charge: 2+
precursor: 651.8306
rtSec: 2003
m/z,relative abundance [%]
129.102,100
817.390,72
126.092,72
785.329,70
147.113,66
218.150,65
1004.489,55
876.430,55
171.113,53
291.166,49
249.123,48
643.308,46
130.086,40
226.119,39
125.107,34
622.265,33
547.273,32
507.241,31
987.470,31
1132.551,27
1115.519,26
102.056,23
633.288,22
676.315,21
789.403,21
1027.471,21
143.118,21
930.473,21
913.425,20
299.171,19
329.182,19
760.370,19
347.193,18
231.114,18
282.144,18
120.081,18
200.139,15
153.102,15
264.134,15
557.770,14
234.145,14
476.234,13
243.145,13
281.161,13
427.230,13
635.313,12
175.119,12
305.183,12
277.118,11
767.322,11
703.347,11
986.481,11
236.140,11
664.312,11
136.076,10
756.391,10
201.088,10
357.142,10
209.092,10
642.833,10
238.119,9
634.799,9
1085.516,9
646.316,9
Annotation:
- 129.102: y1-18
- 147.113: y1
- 218.150: y2
- 1004.489: y9
- 876.430: y8
- 171.113: b1
- 130.086: y1-17
- 547.273: y5
- 987.470: y9-17
- 1132.551: y10
- 1115.519: y10-17
- 102.056: E immonium
- 676.315: y6
- 789.403: y7
- 143.118: a1
- 299.171: b2
- 329.182: y3-18
- 347.193: y3
- 282.144: b2-17
- 200.139: y2-18
- 557.770: y10-18(2+)
- 476.234: y4
- 281.161: b2-18
- 427.230: b3
- 986.481: y9-18
- 756.391: b6
- 201.088: internal-EA
- 1085.516: b9
Hits:
1. [+42.0106]-KQQSLEAEEAK [good, 90%]
Formula: C54H91N15O22
Precursor error: +0.3 ppm
Matched intensity: 49%
Backbone bonds with an ion: 10 of 10
Protein match: Drebrin (Dbn1, Q9QXS6)
Residues: 238-248
Organism: Mus musculus
Order not shown by the fragments: none

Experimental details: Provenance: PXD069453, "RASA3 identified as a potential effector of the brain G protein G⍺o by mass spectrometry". Sample species: Mus musculus. Conditions of this sample: material: whole brain lysate immunoprecipitate; treatment: anti-Gαo IP, GTPγS; dose: 100 µM nucleotide; extract: gel plug in-gel tryptic digest. Digestion enzyme: trypsin. The instrument was Q Exactive Plus.